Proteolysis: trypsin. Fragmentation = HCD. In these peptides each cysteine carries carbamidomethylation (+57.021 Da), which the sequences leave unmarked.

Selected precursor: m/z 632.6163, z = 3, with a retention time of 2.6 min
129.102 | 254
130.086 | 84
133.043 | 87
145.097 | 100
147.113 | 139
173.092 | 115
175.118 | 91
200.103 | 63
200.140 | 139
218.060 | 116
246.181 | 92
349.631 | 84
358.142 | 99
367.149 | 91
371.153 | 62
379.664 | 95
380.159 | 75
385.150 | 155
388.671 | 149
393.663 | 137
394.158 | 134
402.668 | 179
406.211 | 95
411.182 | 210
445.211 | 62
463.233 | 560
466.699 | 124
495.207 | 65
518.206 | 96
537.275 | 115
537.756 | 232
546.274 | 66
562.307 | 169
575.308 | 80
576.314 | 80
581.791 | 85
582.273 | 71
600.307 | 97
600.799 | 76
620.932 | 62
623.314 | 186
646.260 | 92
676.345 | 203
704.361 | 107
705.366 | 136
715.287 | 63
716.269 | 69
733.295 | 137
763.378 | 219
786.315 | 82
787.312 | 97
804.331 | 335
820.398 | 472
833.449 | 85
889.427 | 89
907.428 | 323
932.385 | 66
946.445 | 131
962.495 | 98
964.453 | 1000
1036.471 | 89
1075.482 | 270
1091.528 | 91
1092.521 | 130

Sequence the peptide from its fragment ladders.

For precursor m/z 632.6163 and charge 3+: neutral mass 1894.827 Da.

Reading from the C-terminal end, the y series starts at water plus a proton (19.018):
y1 147.113: +128.095 = K
y2 246.181: +99.068 = V
y3 406.211: +160.030 = C(+57.02)
y4 463.233: +57.022 = G
y5 562.307: +99.074 = V
y6 676.345: +114.038 = N
y7 763.378: +87.033 = S
y8 820.398: +57.020 = G
y9 907.428: +87.030 = S
y10 964.453: +57.025 = G
y11 1092.521: +128.068 = Q
Going from the last y ion to the whole peptide (MH+): 803.31 = a gap, left open

b ladder (N-terminus first), start = proton (1.007):
b2 218.060: +217.053 = a mass that would fit C(+57.02) + G
b(n) 518.206: +300.146 = a gap, left open
b(n) 646.260: +128.054 = Q
b(n) 733.295: +87.035 = S
b(n) 804.331: +71.036 = A
b(n) 932.385: +128.054 = Q

Partial sequence: <217.053><300.146>QSAQGSGSNVGCVK.

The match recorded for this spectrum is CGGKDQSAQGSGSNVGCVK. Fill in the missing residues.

The gap of 217.053 is C(+57.02)G, calculated 217.052.
The gap of 300.146 is GKD, calculated 300.143.
The whole peptide comes to 1894.826 Da, against 1894.827 measured.

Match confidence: very strong
Assignments: y1-18 = 129.10, y1-17 = 130.09, a1 = 133.04, y1 = 147.11, int. AQ = 200.10, b2 = 218.06, y2 = 246.18, b7-18^2+ = 358.14, b7^2+ = 367.15, b8-18^2+ = 393.66, b8-17^2+ = 394.16, b8^2+ = 402.67, y3 = 406.21, y9-18^2+ = 445.21, y4 = 463.23, b9^2+ = 466.70, b10^2+ = 495.21, b5 = 518.21, y11-18^2+ = 537.76, y5 = 562.31, y12^2+ = 582.27, b6 = 646.26, y6 = 676.35, b7-18 = 715.29, b7-17 = 716.27, b7 = 733.30, y7 = 763.38, b8-18 = 786.32, b8-17 = 787.31, b8 = 804.33, y8 = 820.40, y9-18 = 889.43, y9 = 907.43, b9 = 932.39, y10-18 = 946.45, y10 = 964.45, y11-17 = 1075.48, y11 = 1092.52